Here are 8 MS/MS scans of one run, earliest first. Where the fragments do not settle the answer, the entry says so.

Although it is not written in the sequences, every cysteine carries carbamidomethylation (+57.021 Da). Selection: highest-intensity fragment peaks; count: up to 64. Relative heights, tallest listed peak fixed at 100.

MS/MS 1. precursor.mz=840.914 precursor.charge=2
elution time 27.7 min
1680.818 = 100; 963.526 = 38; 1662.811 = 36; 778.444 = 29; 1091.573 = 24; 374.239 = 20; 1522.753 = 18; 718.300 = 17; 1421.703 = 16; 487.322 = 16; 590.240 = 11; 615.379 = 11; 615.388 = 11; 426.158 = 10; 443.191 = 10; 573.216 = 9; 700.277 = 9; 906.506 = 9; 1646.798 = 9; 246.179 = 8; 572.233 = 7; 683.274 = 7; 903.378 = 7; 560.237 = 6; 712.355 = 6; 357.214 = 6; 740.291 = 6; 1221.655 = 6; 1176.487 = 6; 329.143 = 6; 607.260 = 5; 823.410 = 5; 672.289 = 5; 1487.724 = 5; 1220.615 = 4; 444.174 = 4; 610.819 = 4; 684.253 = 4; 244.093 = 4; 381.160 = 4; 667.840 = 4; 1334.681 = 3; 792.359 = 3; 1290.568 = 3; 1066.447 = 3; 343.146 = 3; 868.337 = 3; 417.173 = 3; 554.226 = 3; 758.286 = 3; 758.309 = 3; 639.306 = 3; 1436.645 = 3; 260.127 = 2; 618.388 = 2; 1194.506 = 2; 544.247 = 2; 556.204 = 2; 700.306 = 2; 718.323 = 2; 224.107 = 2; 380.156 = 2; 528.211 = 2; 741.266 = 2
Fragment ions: 246.179 y2, 374.239 y3, 487.322 y4, 615.379 y5, 778.444 y6, 906.506 y7, 963.526 y8, 1091.573 y9, 1220.615 y10, 610.819 y10 2+, 1334.681 y11, 667.840 y11 2+, 1421.703 y12, 1522.753 y13, 260.127 b3, 590.240 b6, 718.300 b7, 903.378 b9, 1066.447 b10, 1194.506 b11, 357.214 y3-NH3, 329.143 b4-H2O, 443.191 b5-H2O, 444.174 b5-NH3, 572.233 b6-H2O, 573.216 b6-NH3, 700.277 b7-H2O, 758.286 b8-NH3, 1176.487 b11-H2O, 1290.568 b12-NH3, 1680.818 precursor, 244.093 internal NE
Candidate peptides:
1) GTTSNEQGQYQLQVK (confidence 0.99)

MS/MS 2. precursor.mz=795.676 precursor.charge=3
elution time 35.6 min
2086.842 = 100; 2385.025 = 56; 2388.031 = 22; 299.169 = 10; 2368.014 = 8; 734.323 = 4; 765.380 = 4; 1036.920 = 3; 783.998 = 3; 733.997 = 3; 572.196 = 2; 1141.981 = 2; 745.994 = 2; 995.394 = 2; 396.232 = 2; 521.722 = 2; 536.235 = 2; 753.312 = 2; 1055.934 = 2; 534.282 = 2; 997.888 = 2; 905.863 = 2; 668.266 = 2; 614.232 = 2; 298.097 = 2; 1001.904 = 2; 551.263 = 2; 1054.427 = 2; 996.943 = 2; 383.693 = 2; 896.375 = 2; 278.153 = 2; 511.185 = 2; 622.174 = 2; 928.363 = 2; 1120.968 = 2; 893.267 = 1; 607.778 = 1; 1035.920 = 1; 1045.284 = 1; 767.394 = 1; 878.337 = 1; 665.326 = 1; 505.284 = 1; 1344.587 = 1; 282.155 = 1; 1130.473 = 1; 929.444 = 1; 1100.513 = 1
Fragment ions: 278.153 y2, 536.235 y4, 765.380 y6, 607.778 y10 2+, 995.394 y16 2+, 2086.842 y17, 299.169 b3, 396.232 b4, 521.722 b9 2+, 1054.427 b18 2+, 878.337 b8-NH3, 298.097 internal HC
Candidate peptides:
1) NAIPHCDSFEDNGYTKEEMK (confidence 0.90)

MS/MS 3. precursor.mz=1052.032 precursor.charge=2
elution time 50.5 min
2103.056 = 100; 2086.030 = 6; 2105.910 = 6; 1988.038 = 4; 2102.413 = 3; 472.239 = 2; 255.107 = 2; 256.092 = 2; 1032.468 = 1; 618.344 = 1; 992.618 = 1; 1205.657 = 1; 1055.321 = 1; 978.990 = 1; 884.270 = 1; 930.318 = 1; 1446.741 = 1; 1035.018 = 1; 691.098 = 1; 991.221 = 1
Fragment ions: 618.344 y5, 1446.741 y13, 1988.038 y19, 472.239 b5, 256.092 b3-H2O, 2103.056 precursor
Candidate peptides:
1) DGTVVNANQGISTIDKDDLK (confidence 0.90)

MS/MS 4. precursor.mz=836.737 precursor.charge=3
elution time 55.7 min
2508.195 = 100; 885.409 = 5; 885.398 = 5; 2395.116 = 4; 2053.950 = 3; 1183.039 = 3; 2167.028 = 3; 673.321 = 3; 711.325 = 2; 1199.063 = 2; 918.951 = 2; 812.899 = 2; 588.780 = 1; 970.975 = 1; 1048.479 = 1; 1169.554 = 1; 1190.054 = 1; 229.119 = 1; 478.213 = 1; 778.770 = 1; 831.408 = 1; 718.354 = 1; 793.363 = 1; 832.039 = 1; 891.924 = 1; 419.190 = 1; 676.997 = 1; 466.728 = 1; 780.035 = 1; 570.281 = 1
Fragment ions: 673.321 y5, 885.398 y7, 1048.479 y8, 588.780 y9 2+, 2053.950 y16, 2167.028 y17, 1169.554 y19 2+, 780.035 y19 3+, 2395.116 y20, 570.281 b6, 2508.195 precursor
Candidate peptides:
1) IGGNIDYIKDENKYPDSYFEK (confidence 0.90)

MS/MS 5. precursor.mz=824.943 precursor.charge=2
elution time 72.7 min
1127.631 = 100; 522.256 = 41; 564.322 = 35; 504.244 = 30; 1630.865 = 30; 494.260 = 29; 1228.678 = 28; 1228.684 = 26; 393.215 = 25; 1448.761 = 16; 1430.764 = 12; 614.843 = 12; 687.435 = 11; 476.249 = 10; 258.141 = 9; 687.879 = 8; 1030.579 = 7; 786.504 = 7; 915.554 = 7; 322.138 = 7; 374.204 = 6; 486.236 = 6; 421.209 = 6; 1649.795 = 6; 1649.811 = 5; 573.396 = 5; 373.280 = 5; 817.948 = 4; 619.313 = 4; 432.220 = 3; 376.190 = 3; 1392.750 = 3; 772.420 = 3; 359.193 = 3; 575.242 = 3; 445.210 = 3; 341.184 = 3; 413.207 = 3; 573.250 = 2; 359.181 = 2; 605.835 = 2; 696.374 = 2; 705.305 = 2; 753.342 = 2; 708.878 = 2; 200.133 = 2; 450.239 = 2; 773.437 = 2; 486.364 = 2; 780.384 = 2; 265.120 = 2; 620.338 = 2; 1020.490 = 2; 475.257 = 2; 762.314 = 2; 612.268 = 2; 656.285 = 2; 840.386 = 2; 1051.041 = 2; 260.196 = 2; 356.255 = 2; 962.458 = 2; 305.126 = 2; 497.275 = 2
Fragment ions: 260.196 y2, 373.280 y3, 486.364 y4, 573.396 y5, 687.435 y6, 786.504 y7, 915.554 y8, 1030.579 y9, 1127.631 y10, 564.322 y10 2+, 1228.678 y11, 614.843 y11 2+, 696.374 y12 2+, 1448.761 y13, 258.141 b3, 421.209 b4, 522.256 b5, 619.313 b6, 356.255 y3-NH3, 605.835 y11-H2O 2+, 1430.764 y13-H2O, 772.420 y14-H2O 2+, 504.244 b5-H2O, 393.215 a4, 494.260 a5, 265.120 internal YT, 322.138 internal GYT
Candidate peptides:
1) SLGYTPDEVNSILLK (confidence 0.99)

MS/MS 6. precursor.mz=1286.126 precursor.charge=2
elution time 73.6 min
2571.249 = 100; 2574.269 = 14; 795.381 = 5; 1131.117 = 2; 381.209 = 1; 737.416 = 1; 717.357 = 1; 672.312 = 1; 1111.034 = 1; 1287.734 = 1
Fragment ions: 381.209 y3, 795.381 y7, 2571.249 precursor
Candidate peptides:
1) IGPTNENTLSADLSYSIPTSESFK (confidence 0.60)
2) other (confidence 0.40)

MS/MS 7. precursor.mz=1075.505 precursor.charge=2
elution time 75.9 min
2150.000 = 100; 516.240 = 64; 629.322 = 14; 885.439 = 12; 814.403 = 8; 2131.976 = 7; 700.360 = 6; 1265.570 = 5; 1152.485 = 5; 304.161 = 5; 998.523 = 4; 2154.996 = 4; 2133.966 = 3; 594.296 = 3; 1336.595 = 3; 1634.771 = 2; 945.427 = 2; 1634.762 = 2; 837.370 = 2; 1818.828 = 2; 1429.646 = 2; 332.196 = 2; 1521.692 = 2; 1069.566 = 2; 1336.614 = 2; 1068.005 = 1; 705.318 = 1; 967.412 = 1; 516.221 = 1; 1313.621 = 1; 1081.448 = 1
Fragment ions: 304.161 y2, 516.240 y4, 629.322 y5, 700.360 y6, 814.403 y7, 885.439 y8, 998.523 y9, 1069.566 y10, 1313.621 y12, 1818.828 y16, 945.427 y17 2+, 332.196 b3, 594.296 b5, 837.370 b7, 1081.448 b9, 1152.485 b10, 1265.570 b11, 1336.614 b12, 1521.692 b14, 1634.771 b15, 705.318 b6-NH3, 2150.000 precursor
Candidate peptides:
1) LFAFDQDEDALANALPDER (confidence 0.99)

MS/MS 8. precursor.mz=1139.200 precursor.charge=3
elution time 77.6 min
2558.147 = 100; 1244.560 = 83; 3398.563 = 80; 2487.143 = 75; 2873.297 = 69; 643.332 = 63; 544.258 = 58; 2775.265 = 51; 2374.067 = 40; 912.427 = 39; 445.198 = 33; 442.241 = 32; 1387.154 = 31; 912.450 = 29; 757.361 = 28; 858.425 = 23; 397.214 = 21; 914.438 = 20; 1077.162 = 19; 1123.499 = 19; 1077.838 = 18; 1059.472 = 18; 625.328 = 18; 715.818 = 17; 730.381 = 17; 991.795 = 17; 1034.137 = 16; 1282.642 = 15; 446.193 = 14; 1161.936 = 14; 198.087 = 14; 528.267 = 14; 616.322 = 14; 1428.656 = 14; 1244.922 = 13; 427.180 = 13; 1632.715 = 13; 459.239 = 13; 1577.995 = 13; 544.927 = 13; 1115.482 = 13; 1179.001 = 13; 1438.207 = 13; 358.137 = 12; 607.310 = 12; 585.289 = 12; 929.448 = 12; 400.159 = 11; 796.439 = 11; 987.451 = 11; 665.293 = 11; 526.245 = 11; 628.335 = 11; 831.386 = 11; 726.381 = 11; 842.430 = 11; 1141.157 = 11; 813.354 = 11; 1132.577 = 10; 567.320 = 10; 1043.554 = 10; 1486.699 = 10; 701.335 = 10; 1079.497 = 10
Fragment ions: 1079.497 y9, 665.293 y11 2+, 715.818 y12 2+, 1632.715 y14, 1123.499 y20 2+, 2374.067 y21, 2487.143 y22, 2558.147 y23, 1387.154 y25 2+, 1077.162 y29 3+, 445.198 b4, 544.258 b5, 643.332 b6, 757.361 b7, 858.425 b8, 929.448 b9, 1179.001 y21-NH3 2+, 427.180 b4-H2O, 526.245 b5-H2O, 625.328 b6-H2O, 912.427 b9-NH3
Candidate peptides:
1) SVEEVVNTAIQEDANAIAMTSYQGGHNEYFK (confidence 0.90)

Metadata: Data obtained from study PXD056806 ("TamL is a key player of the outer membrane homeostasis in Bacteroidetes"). In terms of species, the sample is from Flavobacterium johnsoniae. Recorded for this sample: medium: CYE medium. The digest was prepared with trypsin. What were the spectra measured on? timsTOF Pro.